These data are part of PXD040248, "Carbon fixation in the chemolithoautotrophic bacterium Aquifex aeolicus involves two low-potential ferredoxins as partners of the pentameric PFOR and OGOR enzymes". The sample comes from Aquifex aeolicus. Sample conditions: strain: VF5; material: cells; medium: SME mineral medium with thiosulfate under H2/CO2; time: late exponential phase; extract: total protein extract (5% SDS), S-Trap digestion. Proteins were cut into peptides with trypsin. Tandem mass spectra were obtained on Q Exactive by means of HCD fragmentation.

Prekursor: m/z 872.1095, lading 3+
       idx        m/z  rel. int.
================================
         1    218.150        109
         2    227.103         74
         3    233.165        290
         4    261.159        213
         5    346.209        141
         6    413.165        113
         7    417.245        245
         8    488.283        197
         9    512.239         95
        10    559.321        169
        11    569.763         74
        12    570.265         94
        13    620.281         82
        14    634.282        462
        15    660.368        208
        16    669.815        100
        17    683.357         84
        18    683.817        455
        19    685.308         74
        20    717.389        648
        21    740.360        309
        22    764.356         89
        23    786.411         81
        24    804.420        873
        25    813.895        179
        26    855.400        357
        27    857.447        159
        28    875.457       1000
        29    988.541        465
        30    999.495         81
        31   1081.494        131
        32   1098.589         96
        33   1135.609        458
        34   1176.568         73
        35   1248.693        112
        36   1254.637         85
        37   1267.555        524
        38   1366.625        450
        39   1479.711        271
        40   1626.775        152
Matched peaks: 218.15 -> y2 +AK, 346.21 -> y3 +Q, 417.25 -> y4 +A, 488.28 -> y5 +A, 559.32 -> y6 +A, 660.37 -> y7 +T, 717.39 -> y8 +G, 804.42 -> y9 +S, 875.46 -> y10 +A, 988.54 -> y11 +I, 1135.61 -> y12 +F, 1248.69 -> y13 +L, 683.36 -> b6, 855.40 -> b8 +GD, 1081.49 -> b10 +PE, 569.76 -> b11++ +G, 1267.56 -> b12 +E, 634.28 -> b12++, 1366.63 -> b13 +V, 683.82 -> b13++, 1479.71 -> b14 +L, 1626.78 -> b15 +F, 813.90 -> b15++, 786.41 -> y9-H2O, 857.45 -> y10-H2O, 227.10 -> PE internal, 233.17 -> LF-CO internal, 261.16 -> LF internal, 413.17 -> PEGE internal, 570.27 -> b11++ M+1
Top candidate: GLVEHFGDPEGEVLFIASGTAAAQAK, probability 99%
Precursor error: -0.3 ppm | Backbone bonds with an ion: 17 of 25 | Taxon: Aquifex aeolicus